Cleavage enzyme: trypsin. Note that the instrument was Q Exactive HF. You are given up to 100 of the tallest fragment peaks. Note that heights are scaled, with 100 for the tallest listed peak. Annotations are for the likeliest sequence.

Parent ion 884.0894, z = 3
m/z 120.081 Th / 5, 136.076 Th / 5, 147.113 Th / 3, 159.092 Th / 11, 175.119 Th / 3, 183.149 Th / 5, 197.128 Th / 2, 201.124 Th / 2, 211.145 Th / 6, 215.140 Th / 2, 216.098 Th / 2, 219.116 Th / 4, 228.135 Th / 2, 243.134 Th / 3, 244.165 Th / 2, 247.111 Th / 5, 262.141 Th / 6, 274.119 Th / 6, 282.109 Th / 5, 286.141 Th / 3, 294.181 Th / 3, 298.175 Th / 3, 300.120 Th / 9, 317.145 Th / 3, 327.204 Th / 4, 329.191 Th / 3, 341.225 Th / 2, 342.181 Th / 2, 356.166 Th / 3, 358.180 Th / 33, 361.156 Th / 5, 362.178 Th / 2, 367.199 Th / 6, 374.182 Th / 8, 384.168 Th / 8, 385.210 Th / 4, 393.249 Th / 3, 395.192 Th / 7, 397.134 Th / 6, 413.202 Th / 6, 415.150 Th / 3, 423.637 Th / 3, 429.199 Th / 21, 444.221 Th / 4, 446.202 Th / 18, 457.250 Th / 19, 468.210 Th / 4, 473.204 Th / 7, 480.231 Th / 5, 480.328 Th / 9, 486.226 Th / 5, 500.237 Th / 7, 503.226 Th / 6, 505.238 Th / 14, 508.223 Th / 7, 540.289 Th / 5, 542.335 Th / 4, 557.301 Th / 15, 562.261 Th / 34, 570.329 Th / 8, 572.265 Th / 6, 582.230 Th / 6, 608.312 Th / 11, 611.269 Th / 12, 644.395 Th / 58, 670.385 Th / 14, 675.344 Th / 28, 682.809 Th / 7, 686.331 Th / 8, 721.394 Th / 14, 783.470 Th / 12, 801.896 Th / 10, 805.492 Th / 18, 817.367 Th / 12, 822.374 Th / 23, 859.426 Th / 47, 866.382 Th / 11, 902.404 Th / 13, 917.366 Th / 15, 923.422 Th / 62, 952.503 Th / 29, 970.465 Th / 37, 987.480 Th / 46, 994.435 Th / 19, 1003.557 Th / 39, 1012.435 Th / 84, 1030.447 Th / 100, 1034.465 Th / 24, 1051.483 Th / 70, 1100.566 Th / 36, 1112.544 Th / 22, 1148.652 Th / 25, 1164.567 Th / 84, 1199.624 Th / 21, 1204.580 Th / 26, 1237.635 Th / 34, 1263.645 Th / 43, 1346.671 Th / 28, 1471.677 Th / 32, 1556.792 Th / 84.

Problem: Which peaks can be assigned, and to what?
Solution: y1 +K at 147.113, y2 +D at 262.141, y4 +GW at 505.238, y5 +G at 562.261, y6 +L at 675.344, y7 +M[Oxidation] at 822.374, y8 +T at 923.422, y9 +Q at 1051.483, y10 +L at 1164.567, y11 +V at 1263.645, b3 +GAS at 216.098, b5 +WT at 503.226, b9 at 917.366, b10 +I at 1030.447, y8-CH4SO at 859.426, y9-NH3 at 1034.465, y10-CH4SO at 1100.566, y12-CH4SO at 1346.671, y14-H2O++ at 801.896, b4-H2O at 384.168, b10-H2O at 1012.435, int(LGG) at 228.135, int(PDS-H2O) at 282.109, int(SIP) at 298.175, int(PDS) at 300.120, int(PLM[Oxidation]) at 358.180, int(PDSI) at 413.202, int(ASWT) at 446.202, int(PLM[Oxidation]V) at 457.250, int(PLM[Oxidation]VL) at 570.329, Imm-W at 159.092

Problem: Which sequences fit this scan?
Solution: GASWTDPDSIPLM[Oxidation]VLQTM[Oxidation]LGGWDK
Conf.: 99%
Other possibilities: n/a
Probable co-eluting peptide: M[Oxidation]VNFLYEIVPTVLSK (2+, m/z 884.98): b2 at 247.111, b3 at 361.156, b4 at 508.223, y6 at 644.395, y10 at 1148.652